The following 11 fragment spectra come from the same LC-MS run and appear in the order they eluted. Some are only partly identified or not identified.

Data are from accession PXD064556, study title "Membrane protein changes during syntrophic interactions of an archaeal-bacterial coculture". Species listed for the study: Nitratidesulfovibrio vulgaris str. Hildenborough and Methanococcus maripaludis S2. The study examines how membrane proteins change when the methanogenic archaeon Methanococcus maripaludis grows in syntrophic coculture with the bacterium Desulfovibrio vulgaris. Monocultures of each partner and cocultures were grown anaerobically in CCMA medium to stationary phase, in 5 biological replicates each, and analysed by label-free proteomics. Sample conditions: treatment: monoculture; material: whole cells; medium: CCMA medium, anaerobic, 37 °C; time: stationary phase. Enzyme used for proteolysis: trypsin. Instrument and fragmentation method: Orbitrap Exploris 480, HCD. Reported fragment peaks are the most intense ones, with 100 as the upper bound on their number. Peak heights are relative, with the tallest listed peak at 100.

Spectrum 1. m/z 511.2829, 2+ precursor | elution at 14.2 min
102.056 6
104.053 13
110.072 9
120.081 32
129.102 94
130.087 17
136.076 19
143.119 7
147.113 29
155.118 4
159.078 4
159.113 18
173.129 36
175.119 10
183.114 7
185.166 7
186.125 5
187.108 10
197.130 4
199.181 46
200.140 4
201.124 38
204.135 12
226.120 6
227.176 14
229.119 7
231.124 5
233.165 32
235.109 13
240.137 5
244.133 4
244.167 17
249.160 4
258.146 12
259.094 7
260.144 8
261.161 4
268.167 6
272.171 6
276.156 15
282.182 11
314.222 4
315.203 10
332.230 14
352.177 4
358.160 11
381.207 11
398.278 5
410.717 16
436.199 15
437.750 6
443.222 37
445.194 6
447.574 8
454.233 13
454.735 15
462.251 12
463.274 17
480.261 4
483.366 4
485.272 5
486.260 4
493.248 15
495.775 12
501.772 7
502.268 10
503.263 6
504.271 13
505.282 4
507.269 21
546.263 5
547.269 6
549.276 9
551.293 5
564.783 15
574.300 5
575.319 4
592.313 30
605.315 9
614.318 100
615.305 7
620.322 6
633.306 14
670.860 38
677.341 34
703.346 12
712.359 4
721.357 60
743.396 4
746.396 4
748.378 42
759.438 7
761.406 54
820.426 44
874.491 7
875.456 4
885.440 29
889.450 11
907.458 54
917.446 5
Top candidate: FIKEVEEK, firm
Modifications: none; Chemical formula: C47H76N10O15; Bond coverage: 6 of 7
Labelled peaks:
147.11	y1
276.16	y2
504.27	y4
633.31	y5
761.41	y6
381.21	y6^2
874.49	y7
437.75	y7^2
261.16	b2
875.46	b7
129.10	y1-18
130.09	y1-17
258.15	y2-18
486.26	y4-18
615.31	y5-18
743.40	y6-18
233.17	a2
102.06	immonium E
120.08	immonium F

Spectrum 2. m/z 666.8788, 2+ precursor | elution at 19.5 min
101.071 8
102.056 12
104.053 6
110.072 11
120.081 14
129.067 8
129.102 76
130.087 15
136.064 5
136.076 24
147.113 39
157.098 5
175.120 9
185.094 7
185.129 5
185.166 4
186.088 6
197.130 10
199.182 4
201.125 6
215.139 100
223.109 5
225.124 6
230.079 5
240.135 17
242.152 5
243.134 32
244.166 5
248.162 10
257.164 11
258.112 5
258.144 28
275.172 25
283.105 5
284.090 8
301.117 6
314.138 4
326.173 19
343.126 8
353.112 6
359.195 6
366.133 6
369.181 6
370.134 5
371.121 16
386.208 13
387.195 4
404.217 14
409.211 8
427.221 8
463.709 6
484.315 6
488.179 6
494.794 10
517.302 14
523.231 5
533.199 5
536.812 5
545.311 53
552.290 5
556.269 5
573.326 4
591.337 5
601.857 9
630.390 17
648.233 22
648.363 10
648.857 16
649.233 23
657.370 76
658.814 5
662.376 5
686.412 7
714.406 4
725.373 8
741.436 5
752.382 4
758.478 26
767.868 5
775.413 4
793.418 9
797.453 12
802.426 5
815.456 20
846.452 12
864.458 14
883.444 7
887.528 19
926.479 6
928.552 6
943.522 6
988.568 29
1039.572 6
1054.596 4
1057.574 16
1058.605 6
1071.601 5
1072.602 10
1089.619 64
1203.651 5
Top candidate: EITTEKLLEQK as its M+1 isotope, firm
Modifications: none; Chemical formula: C58H102N14O21; Bond coverage: 10 of 10
Labelled peaks:
147.11	y1
275.17	y2
404.22	y3
517.30	y4
630.39	y5
758.48	y6
887.53	y7
988.57	y8
494.79	y8^2
1089.62	y9
545.31	y9^2
601.86	y10^2
243.13	b2
815.46	b7
928.55	b8
1057.57	b9
129.10	y1-18
130.09	y1-17
257.16	y2-18
258.14	y2-17
386.21	y3-18
387.20	y3-17
741.44	y6-17
1071.60	y9-18
1072.60	y9-17
225.12	b2-18
326.17	b3-18
427.22	b4-18
556.27	b5-18
797.45	b7-18
1039.57	b9-18
102.06	a1
215.14	a2
657.37	parent-18^2
258.11	int. EQ
359.20	int. TEK
484.32	int. EKLL
101.07	immonium Q

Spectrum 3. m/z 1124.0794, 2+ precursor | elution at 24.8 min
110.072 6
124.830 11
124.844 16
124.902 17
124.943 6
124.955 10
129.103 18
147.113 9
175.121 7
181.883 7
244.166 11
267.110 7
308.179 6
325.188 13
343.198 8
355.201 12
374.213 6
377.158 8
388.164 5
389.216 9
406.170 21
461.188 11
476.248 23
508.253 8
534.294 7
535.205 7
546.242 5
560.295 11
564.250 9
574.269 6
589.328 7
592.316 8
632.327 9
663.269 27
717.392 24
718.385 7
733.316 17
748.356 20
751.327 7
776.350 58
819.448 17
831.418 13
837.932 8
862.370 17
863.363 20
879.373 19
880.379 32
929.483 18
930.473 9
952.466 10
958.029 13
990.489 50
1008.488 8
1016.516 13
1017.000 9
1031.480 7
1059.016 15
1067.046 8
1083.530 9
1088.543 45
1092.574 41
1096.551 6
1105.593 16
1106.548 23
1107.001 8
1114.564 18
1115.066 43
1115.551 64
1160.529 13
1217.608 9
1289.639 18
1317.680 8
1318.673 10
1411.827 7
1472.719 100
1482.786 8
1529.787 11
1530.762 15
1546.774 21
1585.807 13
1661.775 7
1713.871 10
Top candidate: LTQIEGLENRYPDQISGGQK as its M+1 isotope, firm
Modifications: none; Chemical formula: C96H156N28O34; Bond coverage: 10 of 19
Labelled peaks:
147.11	y1
389.22	y4
476.25	y5
589.33	y6
717.39	y7
929.48	y9
831.42	y15^2
952.47	y17^2
1016.52	y18^2
1067.05	y19^2
343.20	b3
1317.68	b11
1529.79	b13
129.10	y1-18
325.19	b3-18
1114.56	parent-18^2
1115.07	parent-17^2
1318.67	b11 iso1

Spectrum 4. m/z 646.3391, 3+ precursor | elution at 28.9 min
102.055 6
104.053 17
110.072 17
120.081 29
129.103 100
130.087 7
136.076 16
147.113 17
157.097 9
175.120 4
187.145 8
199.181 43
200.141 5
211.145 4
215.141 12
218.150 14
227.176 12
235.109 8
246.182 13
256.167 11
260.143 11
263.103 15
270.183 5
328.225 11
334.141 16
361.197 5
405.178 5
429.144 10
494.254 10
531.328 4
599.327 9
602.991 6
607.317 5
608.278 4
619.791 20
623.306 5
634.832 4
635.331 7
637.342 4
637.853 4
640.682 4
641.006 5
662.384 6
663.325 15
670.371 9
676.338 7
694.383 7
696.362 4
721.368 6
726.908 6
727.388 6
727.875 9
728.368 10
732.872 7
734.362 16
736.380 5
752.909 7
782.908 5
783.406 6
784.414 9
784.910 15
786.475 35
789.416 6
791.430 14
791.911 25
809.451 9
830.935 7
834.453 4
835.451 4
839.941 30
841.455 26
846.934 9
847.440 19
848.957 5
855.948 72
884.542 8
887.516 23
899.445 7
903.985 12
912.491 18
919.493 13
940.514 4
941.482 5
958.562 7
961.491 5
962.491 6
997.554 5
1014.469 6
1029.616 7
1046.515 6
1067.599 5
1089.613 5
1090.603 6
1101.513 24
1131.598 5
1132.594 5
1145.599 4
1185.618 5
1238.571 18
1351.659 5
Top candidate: unassigned

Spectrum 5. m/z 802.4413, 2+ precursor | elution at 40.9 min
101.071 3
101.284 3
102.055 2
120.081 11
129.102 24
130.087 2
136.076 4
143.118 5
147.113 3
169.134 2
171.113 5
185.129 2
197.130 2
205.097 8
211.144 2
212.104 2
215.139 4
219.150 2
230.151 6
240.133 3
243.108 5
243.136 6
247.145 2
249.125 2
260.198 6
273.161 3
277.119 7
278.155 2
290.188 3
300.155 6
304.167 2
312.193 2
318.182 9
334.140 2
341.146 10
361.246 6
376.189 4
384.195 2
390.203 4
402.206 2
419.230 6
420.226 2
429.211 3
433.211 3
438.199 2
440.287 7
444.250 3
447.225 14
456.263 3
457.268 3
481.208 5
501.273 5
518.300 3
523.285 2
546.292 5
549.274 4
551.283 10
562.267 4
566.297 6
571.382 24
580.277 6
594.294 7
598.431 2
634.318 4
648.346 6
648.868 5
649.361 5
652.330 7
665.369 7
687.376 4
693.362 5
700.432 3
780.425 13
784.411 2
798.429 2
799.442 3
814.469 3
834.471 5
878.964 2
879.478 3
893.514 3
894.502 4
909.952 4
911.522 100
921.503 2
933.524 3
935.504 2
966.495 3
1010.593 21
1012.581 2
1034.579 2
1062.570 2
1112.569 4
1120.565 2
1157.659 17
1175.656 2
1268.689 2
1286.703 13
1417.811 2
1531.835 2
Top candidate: FGIEFVPNEPITKL, firm
Modifications: none; Chemical formula: C77H118N16O21; Bond coverage: 10 of 13
Labelled peaks:
260.20	y2
361.25	y3
571.38	y5
700.43	y6
814.47	y7
911.52	y8
456.26	y8^2
1010.59	y9
1157.66	y10
1286.70	y11
205.10	b2
318.18	b3
447.23	b4
594.29	b5
693.36	b6
893.51	y8-18
894.50	y8-17
1268.69	y11-18
429.21	b4-18
290.19	a3
419.23	a4
566.30	a5
665.37	a6
143.12	int. GI-28
169.13	int. VP-28
171.11	int. GI
197.13	int. VP
211.14	int. PI
212.10	int. PN
215.14	int. IT
219.15	int. FV-28
230.15	int. TK
243.14	int. IE
247.15	int. FV
249.13	int. EF-28
277.12	int. EF
300.16	int. GIE
312.19	int. PIT
341.15	int. PNE
376.19	int. EFV
390.20	int. IEF
438.20	int. PNEP
440.29	int. PITK
551.28	int. PNEPI
652.33	int. PNEPIT
102.06	immonium E
120.08	immonium F

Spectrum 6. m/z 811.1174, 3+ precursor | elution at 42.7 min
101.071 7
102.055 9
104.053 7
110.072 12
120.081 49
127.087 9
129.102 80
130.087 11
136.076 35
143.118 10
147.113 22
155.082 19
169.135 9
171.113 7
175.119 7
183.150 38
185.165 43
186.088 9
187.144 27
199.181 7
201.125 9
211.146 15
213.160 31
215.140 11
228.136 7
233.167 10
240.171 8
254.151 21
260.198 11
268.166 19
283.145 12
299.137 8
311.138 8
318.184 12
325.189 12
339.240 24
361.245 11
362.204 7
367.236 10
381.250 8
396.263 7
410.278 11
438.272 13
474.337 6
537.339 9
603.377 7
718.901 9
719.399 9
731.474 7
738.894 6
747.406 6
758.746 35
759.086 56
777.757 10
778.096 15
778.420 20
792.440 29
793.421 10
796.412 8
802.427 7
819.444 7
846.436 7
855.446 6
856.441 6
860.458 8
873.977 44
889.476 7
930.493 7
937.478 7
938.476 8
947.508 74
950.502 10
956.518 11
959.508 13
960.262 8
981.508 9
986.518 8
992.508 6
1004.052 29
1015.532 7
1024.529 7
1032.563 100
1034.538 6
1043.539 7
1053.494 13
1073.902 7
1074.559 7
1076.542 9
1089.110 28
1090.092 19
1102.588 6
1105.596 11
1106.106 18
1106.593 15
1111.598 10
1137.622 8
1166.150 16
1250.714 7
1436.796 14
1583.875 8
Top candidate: VGPLGLFYFGEYDKLKEITIK as its M+1 isotope, firm
Modifications: none; Chemical formula: C118H180N24O31; Bond coverage: 16 of 20
Labelled peaks:
147.11	y1
260.20	y2
361.25	y3
474.34	y4
603.38	y5
731.47	y6
1250.71	y10
1436.80	y12
718.90	y12^2
1583.88	y13
792.44	y13^2
873.98	y14^2
947.51	y15^2
1004.05	y16^2
1032.56	y17^2
1089.11	y18^2
1137.62	y19^2
1166.15	y20^2
254.15	b3
367.24	b4
537.34	b6
130.09	y1-17
129.10	a2
339.24	a4
127.09	int. GP-28
143.12	int. LG-28
155.08	int. GP
171.11	int. LG
183.15	int. PL-28
187.14	int. IT-28
211.15	int. PL
215.14	int. IT
268.17	int. GPL
283.15	int. FY-28
311.14	int. FY
318.18	int. GLF
325.19	int. GPLG
381.25	int. PLGL
102.06	immonium E
120.08	immonium F
136.08	immonium Y
719.40	y12^2 iso1

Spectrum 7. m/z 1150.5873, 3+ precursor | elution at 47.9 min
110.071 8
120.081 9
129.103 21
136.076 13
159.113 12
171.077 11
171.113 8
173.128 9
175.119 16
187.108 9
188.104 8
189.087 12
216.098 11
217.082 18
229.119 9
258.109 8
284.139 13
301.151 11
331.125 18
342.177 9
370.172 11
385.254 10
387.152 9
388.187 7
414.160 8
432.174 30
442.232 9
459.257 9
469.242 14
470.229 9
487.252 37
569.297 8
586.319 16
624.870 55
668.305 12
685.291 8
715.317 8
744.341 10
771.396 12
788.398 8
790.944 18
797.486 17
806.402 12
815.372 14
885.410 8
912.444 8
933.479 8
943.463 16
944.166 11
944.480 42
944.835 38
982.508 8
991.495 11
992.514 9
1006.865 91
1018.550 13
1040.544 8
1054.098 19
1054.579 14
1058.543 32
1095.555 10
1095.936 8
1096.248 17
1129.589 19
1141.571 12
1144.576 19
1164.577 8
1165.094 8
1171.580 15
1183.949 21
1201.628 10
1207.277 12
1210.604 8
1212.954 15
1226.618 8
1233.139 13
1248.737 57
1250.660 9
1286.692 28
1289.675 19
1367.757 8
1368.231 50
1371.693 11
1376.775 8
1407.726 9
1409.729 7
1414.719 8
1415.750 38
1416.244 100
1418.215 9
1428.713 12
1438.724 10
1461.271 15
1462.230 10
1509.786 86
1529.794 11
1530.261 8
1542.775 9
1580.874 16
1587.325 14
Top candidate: SENTPWYN[-17.0265]GPTLAQVIDGFQPPEKPTTLPLR, speculative
Labelled peaks:
175.12	y1
385.25	y3
797.49	y7
1248.74	y11
624.87	y11^2
1376.78	y12
1580.87	y14
790.94	y14^2
1018.55	y18^2
1054.10	y19^2
1286.69	y24^2
1368.23	y25^2
1461.27	y26^2
1509.79	y27^2
1040.54	y28^3
217.08	b2
331.13	b3
432.17	b4
715.32	b6
414.16	b4-18
189.09	a2
1144.58	parent-18^3
120.08	immonium F
136.08	immonium Y

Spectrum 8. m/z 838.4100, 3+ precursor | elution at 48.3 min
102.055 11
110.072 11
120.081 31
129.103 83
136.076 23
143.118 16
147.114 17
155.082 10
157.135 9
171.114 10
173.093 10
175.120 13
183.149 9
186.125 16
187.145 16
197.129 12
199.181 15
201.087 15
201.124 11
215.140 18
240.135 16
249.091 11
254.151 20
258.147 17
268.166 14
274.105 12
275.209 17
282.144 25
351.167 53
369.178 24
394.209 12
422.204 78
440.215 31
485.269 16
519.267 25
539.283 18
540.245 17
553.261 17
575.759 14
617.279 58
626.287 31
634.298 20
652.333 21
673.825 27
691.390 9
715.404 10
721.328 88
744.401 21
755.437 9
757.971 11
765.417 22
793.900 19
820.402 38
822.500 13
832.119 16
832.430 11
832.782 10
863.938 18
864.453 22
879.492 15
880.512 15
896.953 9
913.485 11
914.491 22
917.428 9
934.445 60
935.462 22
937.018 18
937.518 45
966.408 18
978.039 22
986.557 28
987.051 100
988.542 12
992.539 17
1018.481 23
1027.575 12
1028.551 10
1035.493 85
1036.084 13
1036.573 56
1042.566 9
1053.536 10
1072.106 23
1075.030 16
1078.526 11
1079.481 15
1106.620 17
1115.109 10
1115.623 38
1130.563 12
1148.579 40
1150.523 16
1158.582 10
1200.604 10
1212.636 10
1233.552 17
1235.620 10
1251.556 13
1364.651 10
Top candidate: TM[+15.9949]DMDKVELATLLTNVSDVMNR as its M+1 isotope, good; else TMDM[+15.9949]DKVELATLLTNVSDVMNR as its M+1 isotope, speculative
The fragments leave the site open.
Modifications: oxidation on M2; Chemical formula: C103H178N28O38S3; Bond coverage: 13 of 21
Labelled peaks under the best match:
175.12	y1
519.27	y4
634.30	y5
721.33	y6
820.40	y7
934.45	y8
1035.49	y9
1148.58	y10
249.09	b2
966.41	b8
1079.48	b9
540.25	b9^2
1150.52	b10
575.76	b10^2
1251.56	b11
626.29	b11^2
1364.65	b12
617.28	y5-17
917.43	y8-17
1018.48	y9-17
1130.56	y10-18
765.42	y14-17^2
1233.55	b11-18
673.83	b12-18^2
102.06	immonium E

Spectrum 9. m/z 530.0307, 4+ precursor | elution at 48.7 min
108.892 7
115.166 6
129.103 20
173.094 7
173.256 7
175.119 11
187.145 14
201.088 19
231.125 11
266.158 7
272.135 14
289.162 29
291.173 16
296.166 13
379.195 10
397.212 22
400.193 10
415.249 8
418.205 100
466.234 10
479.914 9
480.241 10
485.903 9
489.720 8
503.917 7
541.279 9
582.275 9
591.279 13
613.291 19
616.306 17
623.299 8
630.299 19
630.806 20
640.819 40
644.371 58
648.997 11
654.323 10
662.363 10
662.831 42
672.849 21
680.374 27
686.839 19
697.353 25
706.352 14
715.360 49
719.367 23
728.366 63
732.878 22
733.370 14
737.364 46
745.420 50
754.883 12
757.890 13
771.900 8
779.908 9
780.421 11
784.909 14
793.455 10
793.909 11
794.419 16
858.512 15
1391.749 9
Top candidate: KHETLAIVEEALTIIENR + a calcium ion in place of two protons (+37.947 Da) (site open), good
Labelled peaks:
175.12	y1
289.16	y2
418.21	y3
644.37	y5
745.42	y6
858.51	y7
613.29	y10^2
662.83	y11^2
719.37	y12^2
754.88	y13^2
266.16	b2
680.37	b6
793.46	b7
630.30	b11^2
686.84	b12^2
737.36	b13^2
793.91	b14^2
272.14	y2-17
400.19	y3-18
654.32	y11-17^2
296.17	b5-18^2
662.36	b6-18
728.37	b13-18^2
784.91	b14-18^2
201.09	int. EA
630.81	b11^2 iso1

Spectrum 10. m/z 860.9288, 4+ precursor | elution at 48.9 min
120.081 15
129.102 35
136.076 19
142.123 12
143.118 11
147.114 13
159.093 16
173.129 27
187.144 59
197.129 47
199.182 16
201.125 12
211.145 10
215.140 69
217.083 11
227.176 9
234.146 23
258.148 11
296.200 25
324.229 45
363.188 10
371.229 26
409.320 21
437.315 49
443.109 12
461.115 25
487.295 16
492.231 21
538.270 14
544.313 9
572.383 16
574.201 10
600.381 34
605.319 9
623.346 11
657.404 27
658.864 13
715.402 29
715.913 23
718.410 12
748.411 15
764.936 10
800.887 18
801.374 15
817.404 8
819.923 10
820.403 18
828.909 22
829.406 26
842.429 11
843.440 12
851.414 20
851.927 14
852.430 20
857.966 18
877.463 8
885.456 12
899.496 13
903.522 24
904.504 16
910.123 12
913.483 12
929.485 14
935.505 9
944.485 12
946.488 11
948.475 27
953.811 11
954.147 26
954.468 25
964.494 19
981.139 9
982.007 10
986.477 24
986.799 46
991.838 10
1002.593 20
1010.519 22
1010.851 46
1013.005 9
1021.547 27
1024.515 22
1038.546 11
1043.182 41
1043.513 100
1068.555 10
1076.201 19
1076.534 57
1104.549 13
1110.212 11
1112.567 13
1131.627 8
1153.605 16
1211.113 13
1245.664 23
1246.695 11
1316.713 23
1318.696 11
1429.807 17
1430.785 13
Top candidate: ITVGIDDTDTKEEGAT[+79.9663]WVLANEVGKLIEESK, fair; else ITVGIDDT[+79.9663]DTKEEGATWVLANEVGKLIEESK, speculative; else ITVGIDDTDT[+79.9663]KEEGATWVLANEVGKLIEESK, speculative
The fragments leave the site open.
Labelled peaks under the best match:
147.11	y1
234.15	y2
363.19	y3
492.23	y4
605.32	y5
718.41	y6
903.52	y8
1002.59	y9
1131.63	y10
1245.66	y11
623.35	y11^2
1316.71	y12
658.86	y12^2
1429.81	y13
715.40	y13^2
764.94	y14^2
857.97	y15^2
948.48	y16^2
986.48	y26^3
1043.18	y28^3
1076.20	y29^3
215.14	b2
371.23	b4
129.10	y1-18
899.50	y16-98^2
197.13	b2-18
296.20	b3-18
187.14	a2
258.15	int. TVG
159.09	immonium W
1043.51	y28^3 iso1
1076.53	y29^3 iso1

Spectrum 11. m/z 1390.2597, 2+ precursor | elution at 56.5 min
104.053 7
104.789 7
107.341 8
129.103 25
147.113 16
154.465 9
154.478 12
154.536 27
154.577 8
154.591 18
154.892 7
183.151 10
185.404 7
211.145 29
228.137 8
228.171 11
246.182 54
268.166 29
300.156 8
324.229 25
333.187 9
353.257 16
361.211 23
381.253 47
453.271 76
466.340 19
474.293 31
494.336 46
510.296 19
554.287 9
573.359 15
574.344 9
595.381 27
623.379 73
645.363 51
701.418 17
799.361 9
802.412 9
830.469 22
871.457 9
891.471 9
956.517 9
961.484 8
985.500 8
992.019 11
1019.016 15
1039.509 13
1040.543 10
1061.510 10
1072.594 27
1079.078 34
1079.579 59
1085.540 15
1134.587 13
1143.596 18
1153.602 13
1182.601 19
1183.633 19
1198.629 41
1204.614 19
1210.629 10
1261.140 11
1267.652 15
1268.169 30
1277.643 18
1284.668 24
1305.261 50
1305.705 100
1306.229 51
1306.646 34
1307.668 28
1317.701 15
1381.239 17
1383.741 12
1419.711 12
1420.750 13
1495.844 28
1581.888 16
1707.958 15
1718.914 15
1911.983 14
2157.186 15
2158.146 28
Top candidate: GLPLLEPEIVDALLPDLEEQVLDVK, carrying a sodium ion in place of a proton (+21.982 Da) at an undetermined site, good
Labelled peaks:
147.11	y1
246.18	y2
361.21	y3
474.29	y4
573.36	y5
701.42	y6
830.47	y7
1072.59	y9
1284.67	y11
1581.89	y14
1718.91	y15
1079.08	y19^2
1143.60	y20^2
268.17	b3
381.25	b4
494.34	b5
623.38	b6
1198.63	b11
1495.84	b14
129.10	y1-18
228.17	y2-18
1267.65	y11-17
1134.59	y20-18^2
353.26	a4
466.34	a5
595.38	a6
1381.24	parent-18^2
324.23	int. LPL
453.27	int. PLLE
1079.58	y19^2 iso1